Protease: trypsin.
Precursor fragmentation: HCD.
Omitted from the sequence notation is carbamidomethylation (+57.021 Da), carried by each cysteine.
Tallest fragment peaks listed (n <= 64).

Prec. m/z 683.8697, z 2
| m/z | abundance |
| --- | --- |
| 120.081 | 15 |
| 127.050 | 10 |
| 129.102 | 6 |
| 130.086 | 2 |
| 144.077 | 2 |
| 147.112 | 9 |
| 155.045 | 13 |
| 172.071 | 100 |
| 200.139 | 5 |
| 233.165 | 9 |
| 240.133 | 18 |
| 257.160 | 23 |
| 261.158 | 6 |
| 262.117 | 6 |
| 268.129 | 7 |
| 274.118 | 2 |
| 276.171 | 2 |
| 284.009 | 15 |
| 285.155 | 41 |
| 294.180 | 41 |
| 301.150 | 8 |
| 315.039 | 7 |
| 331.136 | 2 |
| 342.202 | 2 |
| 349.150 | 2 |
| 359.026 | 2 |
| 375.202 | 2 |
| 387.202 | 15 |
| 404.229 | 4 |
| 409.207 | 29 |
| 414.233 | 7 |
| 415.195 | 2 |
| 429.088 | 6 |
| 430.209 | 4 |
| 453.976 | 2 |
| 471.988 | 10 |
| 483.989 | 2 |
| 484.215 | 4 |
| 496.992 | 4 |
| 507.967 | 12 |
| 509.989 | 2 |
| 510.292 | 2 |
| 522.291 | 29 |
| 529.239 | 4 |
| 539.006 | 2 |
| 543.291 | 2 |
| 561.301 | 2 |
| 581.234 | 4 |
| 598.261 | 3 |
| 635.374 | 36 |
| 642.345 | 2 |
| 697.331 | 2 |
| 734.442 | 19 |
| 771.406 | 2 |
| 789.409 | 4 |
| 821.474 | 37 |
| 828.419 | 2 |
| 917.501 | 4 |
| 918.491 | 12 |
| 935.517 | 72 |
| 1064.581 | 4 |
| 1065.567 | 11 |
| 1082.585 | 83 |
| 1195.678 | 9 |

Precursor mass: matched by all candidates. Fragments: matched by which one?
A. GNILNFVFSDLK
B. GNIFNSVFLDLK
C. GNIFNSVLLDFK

C. Ion matches (b and y): 5 for A, 9 for B and 12 for C.

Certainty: 99%
Ion assignments: 120.08: imm(F) | 129.10: y1-H2O | 130.09: y1-NH3 | 144.08: a2 | 147.11: y1 | 155.05: b2-NH3 | 172.07: b2 | 233.17: int(IF-CO) | 257.16: a3 | 261.16: int(IF) | 262.12: int(FN) | 268.13: b3-NH3 | 276.17: y2-H2O | 285.16: b3 | 294.18: y2 | 301.15: int(NSV) | 342.20: int(LLD) | 349.15: int(FNS) | 375.20: int(NIF) | 409.21: y3 | 414.23: int(NSVL) | 415.20: b4-NH3 | 522.29: y4 | 529.24: b5-NH3 | 635.37: y5 | 734.44: y6 | 821.47: y7 | 828.42: b8-NH3 | 917.50: y8-H2O | 918.49: y8-NH3 | 935.52: y8 | 1064.58: y9-H2O | 1065.57: y9-NH3 | 1082.59: y9 | 1195.68: y10